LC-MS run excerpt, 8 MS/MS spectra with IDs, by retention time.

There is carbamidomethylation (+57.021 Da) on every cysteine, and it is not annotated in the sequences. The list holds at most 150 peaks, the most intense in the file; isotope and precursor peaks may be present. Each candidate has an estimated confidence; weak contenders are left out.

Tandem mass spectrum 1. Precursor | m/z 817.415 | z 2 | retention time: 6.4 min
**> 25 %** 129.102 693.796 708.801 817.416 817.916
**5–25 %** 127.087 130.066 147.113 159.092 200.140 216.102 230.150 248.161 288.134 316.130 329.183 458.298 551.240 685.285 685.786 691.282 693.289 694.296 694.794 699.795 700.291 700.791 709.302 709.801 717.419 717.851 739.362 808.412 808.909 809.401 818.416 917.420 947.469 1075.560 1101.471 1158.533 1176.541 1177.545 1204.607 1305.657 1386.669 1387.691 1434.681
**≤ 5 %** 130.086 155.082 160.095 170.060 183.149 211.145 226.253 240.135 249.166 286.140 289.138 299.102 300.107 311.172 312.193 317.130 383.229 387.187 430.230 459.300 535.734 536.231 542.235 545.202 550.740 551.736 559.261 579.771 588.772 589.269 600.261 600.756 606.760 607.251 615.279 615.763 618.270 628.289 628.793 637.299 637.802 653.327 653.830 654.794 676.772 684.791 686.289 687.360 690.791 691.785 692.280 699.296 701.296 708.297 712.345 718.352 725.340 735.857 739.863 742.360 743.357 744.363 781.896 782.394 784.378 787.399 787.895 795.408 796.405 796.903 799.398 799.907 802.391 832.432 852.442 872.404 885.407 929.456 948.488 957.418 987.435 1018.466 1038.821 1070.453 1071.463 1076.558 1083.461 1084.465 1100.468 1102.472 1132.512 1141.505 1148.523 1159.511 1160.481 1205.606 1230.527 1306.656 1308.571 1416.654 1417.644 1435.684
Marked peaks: 129.10 is y1-H2O | 130.09 is y1-NH3 | 147.11 is y1 | 183.15 is PI-CO internal | 200.14 is b2 | 211.15 is PI internal | 230.15 is y2-H2O | 248.16 is y2 | 249.17 is y2 13C | 311.17 is b3-H2O | 312.19 is TPI internal | 329.18 is b3 | 430.23 is b4 | 458.30 is y4 | 459.30 is y4 13C | 542.24 is b5-NH3 | 559.26 is b5 | 579.77 is b11-H2O^2+ | 588.77 is b11^2+ | 589.27 is b11^2+ 13C | 628.29 is b12-H2O^2+ | 628.79 is b12-H2O^2+ 13C | 637.30 is b12^2+ | 637.80 is b12^2+ 13C | 653.33 is y12^2+ | 653.83 is y12^2+ 13C | 687.36 is b6 | 717.42 is y7 | 717.85 is y13^2+ | 718.35 is y13^2+ 13C | 735.86 is b14-NH3^2+ | 744.36 is b14^2+ | 781.90 is y14^2+ | 782.39 is y14^2+ 13C | 784.38 is b7-H2O | 802.39 is b7 | 808.41 is precursor-H2O^2+ | 808.91 is precursor-NH3^2+ | 817.42 is precursor^2+ | 817.92 is precursor^2+ 13C | 818.42 is precursor^2+ 13C2 | 832.43 is y8 | 917.42 is b8 | 929.46 is y9-H2O | 947.47 is y9 | 1018.47 is b9 | 1075.56 is y10 | 1076.56 is y10 13C | 1158.53 is b11-H2O | 1159.51 is b11-NH3 | 1176.54 is b11 | 1177.55 is b11 13C | 1204.61 is y11 | 1205.61 is y11 13C | 1305.66 is y12 | 1306.66 is y12 13C | 1386.67 is b13 | 1434.68 is y13 | 1435.68 is y13 13C
Match: AKETEKDDTGTPITK
Probability correct: 0.99
Next best: none
Elemental formula: C68H116N18O28
Share of listed intensity explained: 54%

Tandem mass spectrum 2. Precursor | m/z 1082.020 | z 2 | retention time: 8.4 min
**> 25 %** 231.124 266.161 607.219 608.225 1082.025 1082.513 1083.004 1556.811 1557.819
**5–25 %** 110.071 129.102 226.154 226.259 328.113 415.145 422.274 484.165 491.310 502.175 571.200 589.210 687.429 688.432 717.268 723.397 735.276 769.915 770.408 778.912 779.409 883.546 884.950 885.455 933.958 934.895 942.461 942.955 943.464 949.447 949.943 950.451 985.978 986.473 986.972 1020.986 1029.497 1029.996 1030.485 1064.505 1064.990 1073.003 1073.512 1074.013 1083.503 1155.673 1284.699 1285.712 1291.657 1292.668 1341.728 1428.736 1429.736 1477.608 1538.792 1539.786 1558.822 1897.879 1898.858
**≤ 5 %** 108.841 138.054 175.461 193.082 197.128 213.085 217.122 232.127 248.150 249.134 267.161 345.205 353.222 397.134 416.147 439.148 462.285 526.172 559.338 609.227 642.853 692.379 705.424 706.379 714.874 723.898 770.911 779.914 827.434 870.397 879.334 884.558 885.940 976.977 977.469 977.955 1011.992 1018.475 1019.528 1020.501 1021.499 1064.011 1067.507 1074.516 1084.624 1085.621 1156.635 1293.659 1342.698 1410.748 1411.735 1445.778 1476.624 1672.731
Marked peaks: 110.07 is immonium H | 193.08 is y2 | 197.13 is PV internal | 213.09 is PD internal | 226.15 is PK internal | 248.15 is b2-H2O | 249.13 is b2-NH3 | 266.16 is b2 | 267.16 is b2 13C | 328.11 is PDD internal | 345.21 is b3-H2O | 415.15 is PDDS internal | 416.15 is PDDS internal 13C | 422.27 is PKPV internal | 491.31 is b4 | 502.18 is PDDSS internal | 589.21 is y6-H2O | 607.22 is y6 | 608.23 is y6 13C | 609.23 is y6 13C2 | 642.85 is b12^2+ | 687.43 is b6 | 688.43 is b6 13C | 706.38 is b14-NH3^2+ | 714.87 is b14^2+ | 717.27 is y7-H2O | 735.28 is y7 | 769.92 is b15-H2O^2+ | 778.91 is b15^2+ | 779.41 is b15^2+ 13C | 779.91 is b15^2+ 13C2 | 827.43 is b16^2+ | 879.33 is y9 | 883.55 is b8 | 884.95 is b17^2+ | 885.46 is b17^2+ 13C | 933.96 is b18-NH3^2+ | 942.46 is b18^2+ | 942.96 is b18^2+ 13C | 943.46 is b18^2+ 13C2 | 949.45 is y19^2+ | 949.94 is y19^2+ 13C | 950.45 is y19^2+ 13C2 | 976.98 is b19-H2O^2+ | 985.98 is b19^2+ | 986.47 is b19^2+ 13C | 986.97 is b19^2+ 13C2 | 1020.50 is b20-H2O^2+ | 1020.99 is b20-NH3^2+ | 1029.50 is b20^2+ | 1030.00 is b20^2+ 13C | 1073.00 is precursor-H2O^2+ | 1073.51 is precursor-NH3^2+ | 1074.01 is precursor-NH3^2+ 13C | 1074.52 is precursor-NH3^2+ 13C2 | 1082.03 is precursor^2+ | 1084.62 is b10 | 1085.62 is b10 13C | 1155.67 is b11 | 1284.70 is b12 | 1285.71 is b12 13C | 1341.73 is b13 | 1410.75 is b14-H2O | 1428.74 is b14 | 1429.74 is b14 13C | 1476.62 is y15 | 1538.79 is b15-H2O | 1539.79 is b15-NH3 | 1556.81 is b15 | 1557.82 is b15 13C | 1558.82 is b15 13C2 | 1672.73 is y17 | 1897.88 is y19
Match: KHPKPVPVSNAEGSQPDDSSS
Probability correct: 0.99
Next best: none
Elemental formula: C90H143N27O35
Share of listed intensity explained: 68%

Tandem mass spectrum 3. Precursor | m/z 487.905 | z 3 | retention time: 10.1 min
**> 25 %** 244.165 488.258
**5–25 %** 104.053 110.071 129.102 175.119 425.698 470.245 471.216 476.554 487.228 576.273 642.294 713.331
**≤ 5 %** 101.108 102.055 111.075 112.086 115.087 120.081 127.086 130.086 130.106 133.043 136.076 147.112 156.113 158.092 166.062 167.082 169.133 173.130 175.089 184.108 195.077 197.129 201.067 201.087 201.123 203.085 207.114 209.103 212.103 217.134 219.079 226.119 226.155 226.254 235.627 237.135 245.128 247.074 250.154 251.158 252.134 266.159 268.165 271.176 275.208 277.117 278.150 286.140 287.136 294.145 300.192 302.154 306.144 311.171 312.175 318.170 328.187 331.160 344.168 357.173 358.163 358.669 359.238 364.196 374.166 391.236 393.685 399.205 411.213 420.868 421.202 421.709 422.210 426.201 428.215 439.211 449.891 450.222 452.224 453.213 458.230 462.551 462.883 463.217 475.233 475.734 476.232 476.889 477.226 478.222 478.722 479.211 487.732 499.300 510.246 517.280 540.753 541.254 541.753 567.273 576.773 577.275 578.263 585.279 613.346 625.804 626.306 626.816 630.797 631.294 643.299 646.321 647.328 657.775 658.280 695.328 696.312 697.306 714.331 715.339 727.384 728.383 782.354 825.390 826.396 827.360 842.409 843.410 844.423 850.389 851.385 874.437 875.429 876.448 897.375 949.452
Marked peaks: 104.05 is immonium M | 110.07 is immonium H | 111.08 is immonium H 13C | 112.09 is immonium R-NH3 | 158.09 is y1-NH3 | 175.12 is y1 | 184.11 is a2 | 195.08 is b2-NH3 | 207.11 is y3^2+ | 212.10 is b2 | 235.63 is y4^2+ | 268.17 is PVA internal | 294.15 is b3-NH3 | 302.15 is VAM internal | 311.17 is b3 | 357.17 is y7^2+ | 364.20 is b4-H2O | 399.21 is PVAM internal | 425.70 is y8^2+ | 426.20 is y8^2+ 13C | 439.21 is AMVH internal | 449.89 is y13^3+ | 450.22 is y13^3+ 13C | 470.25 is y4 | 475.23 is y9^2+ | 475.73 is y9^2+ 13C | 476.23 is y9^2+ 13C2 | 540.75 is y10^2+ | 541.25 is y10^2+ 13C | 541.75 is y10^2+ 13C2 | 576.27 is y11^2+ | 576.77 is y11^2+ 13C | 577.28 is y11^2+ 13C2 | 585.28 is y5 | 625.80 is y12^2+ | 626.31 is y12^2+ 13C | 642.29 is y6 | 643.30 is y6 13C | 695.33 is y7-H2O | 713.33 is y7 | 714.33 is y7 13C | 715.34 is y7 13C2 | 850.39 is y8 | 851.39 is y8 13C | 949.45 is y9
Match: NPVAMVHAGDGTHR
Probability correct: 0.99
Next best: none
Elemental formula: C60H96N22O19S
Share of listed intensity explained: 31%

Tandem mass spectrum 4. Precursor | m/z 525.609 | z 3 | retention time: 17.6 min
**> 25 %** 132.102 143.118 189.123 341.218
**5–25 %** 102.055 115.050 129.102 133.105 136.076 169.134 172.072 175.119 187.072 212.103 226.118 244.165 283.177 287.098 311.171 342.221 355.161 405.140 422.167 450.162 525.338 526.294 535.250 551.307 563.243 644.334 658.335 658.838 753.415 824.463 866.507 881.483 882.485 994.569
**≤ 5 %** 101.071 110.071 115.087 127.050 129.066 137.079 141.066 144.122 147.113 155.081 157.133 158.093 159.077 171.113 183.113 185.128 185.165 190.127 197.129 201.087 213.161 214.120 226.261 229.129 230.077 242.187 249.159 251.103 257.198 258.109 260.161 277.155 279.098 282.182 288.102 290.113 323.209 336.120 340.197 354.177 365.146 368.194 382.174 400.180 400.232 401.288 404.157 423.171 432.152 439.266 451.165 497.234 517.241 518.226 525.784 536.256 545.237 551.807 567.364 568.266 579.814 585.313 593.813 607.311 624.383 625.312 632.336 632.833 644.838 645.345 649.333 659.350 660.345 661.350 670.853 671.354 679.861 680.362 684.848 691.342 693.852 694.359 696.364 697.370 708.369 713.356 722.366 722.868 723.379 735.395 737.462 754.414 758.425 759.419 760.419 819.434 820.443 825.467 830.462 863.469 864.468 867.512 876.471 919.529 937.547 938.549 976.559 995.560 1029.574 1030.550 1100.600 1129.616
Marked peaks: 102.06 is immonium E | 115.05 is b2 | 132.10 is y1 | 133.11 is y1 13C | 136.08 is immonium Y | 137.08 is immonium Y 13C | 171.11 is y2-H2O | 172.07 is b3 | 189.12 is y2 | 190.13 is y2 13C | 212.10 is PGG internal | 214.12 is GGV internal | 230.08 is GGD internal | 258.11 is GEA internal | 260.16 is y3 | 283.18 is KPG internal | 287.10 is b4 | 288.10 is b4 13C | 311.17 is PGGV internal | 336.12 is GDY internal | 340.20 is KPGG internal | 368.19 is PGGVG internal | 422.17 is a5 | 423.17 is a5 13C | 432.15 is b5-H2O | 450.16 is b5 | 451.17 is b5 13C | 497.23 is PGGVGE internal | 535.25 is a6 | 536.26 is a6 13C | 545.24 is b6-H2O | 563.24 is b6 | 593.81 is b13^2+ | 649.33 is b14-H2O^2+ | 658.34 is b14^2+ | 658.84 is b14^2+ 13C | 684.85 is b15-H2O^2+ | 691.34 is b7 | 693.85 is b15^2+ | 694.36 is b15^2+ 13C | 713.36 is b16-H2O^2+ | 722.37 is b16^2+ | 722.87 is b16^2+ 13C | 819.43 is b8 | 820.44 is b8 13C | 994.57 is y11-H2O | 995.56 is y11-NH3
Match: GGGDYLKKPGGVGEAGL
Probability correct: 0.99
Next best: none
Elemental formula: C69H111N19O23
Share of listed intensity explained: 41%

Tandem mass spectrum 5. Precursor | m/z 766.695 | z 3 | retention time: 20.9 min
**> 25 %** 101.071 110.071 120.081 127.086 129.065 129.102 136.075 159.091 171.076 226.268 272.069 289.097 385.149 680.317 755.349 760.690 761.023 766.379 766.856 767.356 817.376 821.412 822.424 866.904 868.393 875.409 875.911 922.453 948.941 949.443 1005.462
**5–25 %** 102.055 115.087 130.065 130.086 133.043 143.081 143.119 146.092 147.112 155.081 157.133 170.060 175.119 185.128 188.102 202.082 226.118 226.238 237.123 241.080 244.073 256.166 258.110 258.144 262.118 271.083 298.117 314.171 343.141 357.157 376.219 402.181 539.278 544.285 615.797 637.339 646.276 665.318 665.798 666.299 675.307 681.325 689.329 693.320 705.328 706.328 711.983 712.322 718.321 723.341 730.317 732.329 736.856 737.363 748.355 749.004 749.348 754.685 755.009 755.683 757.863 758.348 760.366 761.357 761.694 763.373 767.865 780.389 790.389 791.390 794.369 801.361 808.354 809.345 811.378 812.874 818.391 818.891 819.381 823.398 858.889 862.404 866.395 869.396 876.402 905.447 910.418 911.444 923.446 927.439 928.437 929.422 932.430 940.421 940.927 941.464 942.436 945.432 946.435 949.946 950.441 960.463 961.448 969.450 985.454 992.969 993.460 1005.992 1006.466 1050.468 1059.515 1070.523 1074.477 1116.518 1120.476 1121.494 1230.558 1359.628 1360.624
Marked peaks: 101.07 is a1 | 102.06 is immonium E | 110.07 is immonium H | 120.08 is immonium F | 129.10 is y1-H2O | 130.09 is y1-NH3 | 133.04 is immonium C(cam) | 136.08 is immonium Y | 147.11 is y1 | 258.14 is y2-H2O | 271.08 is b2-H2O | 272.07 is b2-NH3 | 289.10 is b2 | 385.15 is b3-NH3 | 402.18 is b3 | 615.80 is y10^2+ | 675.31 is PYREE internal | 680.32 is y11^2+ | 730.32 is b12-H2O^2+ | 736.86 is y12^2+ | 737.36 is y12^2+ 13C | 760.69 is precursor-H2O^3+ | 761.02 is precursor-H2O^3+ 13C | 761.36 is precursor-H2O^3+ 13C2 | 761.69 is precursor-H2O^3+ 13C3 | 818.39 is y13^2+ | 818.89 is y13^2+ 13C | 821.41 is y6 | 866.40 is y14-H2O^2+ | 866.90 is y14-NH3^2+ | 875.41 is y14^2+ | 875.91 is y14^2+ 13C | 922.45 is y7 | 940.42 is y15-NH3^2+ | 940.93 is y15-NH3^2+ 13C | 948.94 is y15^2+ | 949.44 is y15^2+ 13C | 949.95 is y15^2+ 13C2 | 950.44 is y15^2+ 13C3 | 1050.47 is b8-H2O | 1059.52 is y8 | 1359.63 is y11 | 1360.62 is y11 13C
Match: QCIFNYLENGHTPYREEK
Probability correct: 0.99
Next best: none
Elemental formula: C101H148N28O32S
Share of listed intensity explained: 37%

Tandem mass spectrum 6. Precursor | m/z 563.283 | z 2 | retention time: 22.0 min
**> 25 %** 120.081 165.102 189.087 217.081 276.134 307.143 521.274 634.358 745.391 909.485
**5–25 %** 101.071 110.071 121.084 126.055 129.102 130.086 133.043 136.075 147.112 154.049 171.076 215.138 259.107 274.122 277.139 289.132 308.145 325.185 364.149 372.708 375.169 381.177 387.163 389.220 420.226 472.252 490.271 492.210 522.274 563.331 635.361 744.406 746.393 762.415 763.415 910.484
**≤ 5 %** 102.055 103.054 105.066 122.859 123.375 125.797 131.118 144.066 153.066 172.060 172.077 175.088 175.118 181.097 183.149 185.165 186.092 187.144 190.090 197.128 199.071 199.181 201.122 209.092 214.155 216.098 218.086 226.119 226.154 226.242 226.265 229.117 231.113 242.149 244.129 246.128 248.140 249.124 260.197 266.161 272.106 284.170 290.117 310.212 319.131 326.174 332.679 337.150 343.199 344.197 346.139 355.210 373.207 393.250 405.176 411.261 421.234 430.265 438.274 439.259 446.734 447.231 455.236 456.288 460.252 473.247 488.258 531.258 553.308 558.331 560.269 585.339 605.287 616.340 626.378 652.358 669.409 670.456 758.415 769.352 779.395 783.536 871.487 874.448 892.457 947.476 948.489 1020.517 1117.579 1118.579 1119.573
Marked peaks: 101.07 is immonium Q | 102.06 is immonium E | 120.08 is immonium F | 121.08 is immonium F 13C | 129.10 is y1-H2O | 130.09 is y1-NH3 | 133.04 is immonium C(cam) | 147.11 is y1 | 187.14 is IT-CO internal | 189.09 is a2 | 190.09 is a2 13C | 197.13 is IT-H2O internal | 199.07 is b2-H2O | 214.16 is QI-CO internal | 215.14 is IT internal | 217.08 is b2 | 218.09 is b2 13C | 242.15 is QI internal | 246.13 is IC-CO internal | 248.14 is FQ-CO internal | 274.12 is IC internal | 276.13 is FQ internal | 277.14 is FQ internal 13C | 289.13 is y2-H2O | 290.12 is y2-NH3 | 307.14 is y2 | 308.15 is y2 13C | 325.19 is QIT-H2O internal | 343.20 is QIT internal | 346.14 is b3-H2O | 364.15 is b3 | 372.71 is y6-H2O^2+ | 373.21 is y6-H2O^2+ 13C | 375.17 is TIC internal | 387.16 is EFQ-H2O internal | 389.22 is FQI internal | 405.18 is EFQ internal | 420.23 is y3 | 421.23 is y3 13C | 446.73 is y7-NH3^2+ | 492.21 is b4 | 521.27 is y4 | 522.27 is y4 13C | 605.29 is b5 | 634.36 is y5 | 635.36 is y5 13C | 744.41 is y6-H2O | 745.39 is y6-NH3 | 746.39 is y6-NH3 13C | 762.42 is y6 | 763.42 is y6 13C | 892.46 is y7-NH3 | 909.49 is y7 | 910.48 is y7 13C | 1020.52 is y8-H2O
Match: SEFQITICK
Probability correct: 0.99
Next best: none
Elemental formula: C49H80N12O16S
Share of listed intensity explained: 76%

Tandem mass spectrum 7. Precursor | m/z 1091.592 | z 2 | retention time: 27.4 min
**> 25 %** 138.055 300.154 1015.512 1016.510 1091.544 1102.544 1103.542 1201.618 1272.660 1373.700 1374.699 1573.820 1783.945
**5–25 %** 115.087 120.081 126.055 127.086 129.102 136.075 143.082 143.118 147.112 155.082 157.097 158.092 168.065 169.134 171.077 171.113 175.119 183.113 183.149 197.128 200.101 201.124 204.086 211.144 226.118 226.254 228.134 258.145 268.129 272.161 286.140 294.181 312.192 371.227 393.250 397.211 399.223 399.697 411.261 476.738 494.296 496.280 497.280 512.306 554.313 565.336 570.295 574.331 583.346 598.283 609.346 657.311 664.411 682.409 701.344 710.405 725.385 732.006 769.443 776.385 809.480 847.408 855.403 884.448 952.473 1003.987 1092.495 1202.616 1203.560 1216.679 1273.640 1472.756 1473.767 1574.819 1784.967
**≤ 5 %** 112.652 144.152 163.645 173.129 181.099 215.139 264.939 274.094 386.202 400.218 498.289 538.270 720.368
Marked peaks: 115.09 is AA-CO internal | 143.08 is AA internal | 143.12 is a2 | 158.09 is y1-NH3 | 169.13 is VP-CO internal | 171.11 is b2 | 173.13 is TV-CO internal | 175.12 is y1 | 183.11 is TV-H2O internal | 183.15 is PI-CO internal | 197.13 is VP internal | 201.12 is TV internal | 211.14 is PI internal | 215.14 is IT internal | 258.15 is AVS internal | 268.13 is GEV-H2O internal | 272.16 is a3 | 286.14 is GEV internal | 294.18 is PIT-H2O internal | 300.15 is b3 | 312.19 is PIT internal | 371.23 is a4 | 399.22 is b4 | 400.22 is AVTQ internal | 411.26 is VPIT internal | 496.28 is b5 | 497.28 is b5 13C | 512.31 is PITVT internal | 574.33 is y5 | 583.35 is PITVTA internal | 682.41 is a7 | 710.41 is b7 | 776.39 is y7 | 809.48 is b8 | 1015.51 is y10 | 1016.51 is y10 13C | 1102.54 is y11 | 1103.54 is y11 13C | 1201.62 is y12 | 1202.62 is y12 13C | 1272.66 is y13 | 1373.70 is y14 | 1374.70 is y14 13C | 1472.76 is y15 | 1473.77 is y15 13C | 1573.82 is y16 | 1574.82 is y16 13C | 1783.95 is y18
Match: LGEVPITVTAVSPAASDAVTQR
Probability correct: 0.99
Next best: none
Elemental formula: C94H160N26O33
Share of listed intensity explained: 66%

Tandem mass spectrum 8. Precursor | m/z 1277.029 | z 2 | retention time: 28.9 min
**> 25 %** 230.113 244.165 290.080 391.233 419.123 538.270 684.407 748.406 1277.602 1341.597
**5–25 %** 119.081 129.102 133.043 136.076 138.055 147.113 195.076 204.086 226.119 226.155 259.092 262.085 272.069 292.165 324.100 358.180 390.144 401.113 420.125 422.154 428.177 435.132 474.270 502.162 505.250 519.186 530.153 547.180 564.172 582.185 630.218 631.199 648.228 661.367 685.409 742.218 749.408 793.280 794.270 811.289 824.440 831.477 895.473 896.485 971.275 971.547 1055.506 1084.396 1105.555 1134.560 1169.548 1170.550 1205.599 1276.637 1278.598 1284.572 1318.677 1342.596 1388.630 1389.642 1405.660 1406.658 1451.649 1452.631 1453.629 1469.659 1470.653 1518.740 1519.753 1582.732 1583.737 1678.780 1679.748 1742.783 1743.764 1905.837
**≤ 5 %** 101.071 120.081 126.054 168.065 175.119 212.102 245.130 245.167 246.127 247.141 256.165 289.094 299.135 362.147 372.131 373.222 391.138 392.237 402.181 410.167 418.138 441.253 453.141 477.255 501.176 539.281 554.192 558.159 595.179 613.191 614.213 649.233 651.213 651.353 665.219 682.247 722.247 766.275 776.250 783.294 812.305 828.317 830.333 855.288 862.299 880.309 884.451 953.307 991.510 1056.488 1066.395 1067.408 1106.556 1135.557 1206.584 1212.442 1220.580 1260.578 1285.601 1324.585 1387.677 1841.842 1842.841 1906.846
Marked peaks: 101.07 is immonium Q | 120.08 is immonium F | 129.10 is y1-H2O | 133.04 is immonium C(cam) | 136.08 is immonium Y | 147.11 is y1 | 212.10 is b2-H2O | 226.16 is y2-H2O | 230.11 is b2 | 244.17 is y2 | 245.13 is FP internal | 245.17 is y2 13C | 259.09 is EE internal | 262.09 is CE-CO internal | 272.07 is CE-H2O internal | 289.09 is QC internal | 290.08 is CE internal | 324.10 is YC internal | 358.18 is PIM(+15.99) internal | 362.15 is a3 | 372.13 is b3-H2O | 373.22 is y3-H2O | 390.14 is b3 | 391.23 is y3 | 392.24 is y3 13C | 401.11 is CEE-H2O internal | 402.18 is CIQ internal | 418.14 is QCE internal | 419.12 is CEE internal | 420.13 is CEE internal 13C | 422.15 is EEY internal | 435.13 is EYC-H2O internal | 453.14 is EYC internal | 474.27 is y4-CH4SO | 501.18 is b4-H2O | 502.16 is b4-NH3 | 505.25 is FPIM(+15.99) internal | 519.19 is b4 | 538.27 is y4 | 547.18 is QCEE internal | 582.19 is CEEY internal | 630.22 is b5-H2O | 631.20 is b5-NH3 | 648.23 is b5 | 649.23 is b5 13C | 651.35 is y5 | 684.41 is y6-CH4SO | 685.41 is y6-CH4SO 13C | 748.41 is y6 | 749.41 is y6 13C | 783.29 is a6 | 793.28 is b6-H2O | 794.27 is b6-NH3 | 811.29 is b6 | 831.48 is y7-CH4SO | 895.47 is y7 | 896.49 is y7 13C | 953.31 is b7-H2O | 991.51 is y8-CH4SO | 1055.51 is y8 | 1066.40 is b8-H2O | 1067.41 is b8-H2O 13C | 1105.56 is y9-CH4SO | 1106.56 is y9-CH4SO 13C | 1169.55 is y9 | 1170.55 is y9 13C | 1220.58 is y10-CH4SO | 1277.60 is y11-CH4SO | 1278.60 is y11-CH4SO 13C | 1284.57 is y10 | 1341.60 is y11 | 1342.60 is y11 13C | 1405.66 is y12-CH4SO | 1406.66 is y12-CH4SO 13C | 1451.65 is y12-H2O | 1452.63 is y12-NH3 | 1453.63 is y12-NH3 13C | 1469.66 is y12 | 1470.65 is y12 13C | 1518.74 is y13-CH4SO | 1519.75 is y13-CH4SO 13C | 1582.73 is y13 | 1583.74 is y13 13C | 1678.78 is y14-CH4SO | 1841.84 is y15-CH4SO | 1842.84 is y15-CH4SO 13C | 1905.84 is y15 | 1906.85 is y15 13C
Match: TQCEEYCIQGDNCFPIM(+15.99)FPK
Probability correct: 0.99
Next best: none
Elemental formula: C109H161N27O36S4
Share of listed intensity explained: 76%

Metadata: The digestion used trypsin. Tandem mass spectra were obtained on Orbitrap Exploris 480.